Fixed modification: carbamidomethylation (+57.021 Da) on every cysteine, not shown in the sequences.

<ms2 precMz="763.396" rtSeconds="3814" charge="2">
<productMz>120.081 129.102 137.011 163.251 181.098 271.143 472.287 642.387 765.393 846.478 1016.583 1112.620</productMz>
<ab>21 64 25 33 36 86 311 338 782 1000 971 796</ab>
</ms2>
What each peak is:
472.29  y4
642.39  y6
846.48  y8
1016.58  y10
120.08  imm(F)
Leading candidate: YQM[Oxidation]AGLGFGLPLSR
Certainty: high, 90%
Modifications: oxidation on M3 | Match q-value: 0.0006 | Neutral mass: 1524.777 Da

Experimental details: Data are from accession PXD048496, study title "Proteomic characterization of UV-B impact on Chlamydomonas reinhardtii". Species of origin: Chlamydomonas reinhardtii. The sample: material: cells, membrane-enriched pellet; treatment: control (UV-B blocked); time: 16 h; medium: High Salt Medium. Protease used: trypsin. What were the spectra measured on? Q Exactive HF.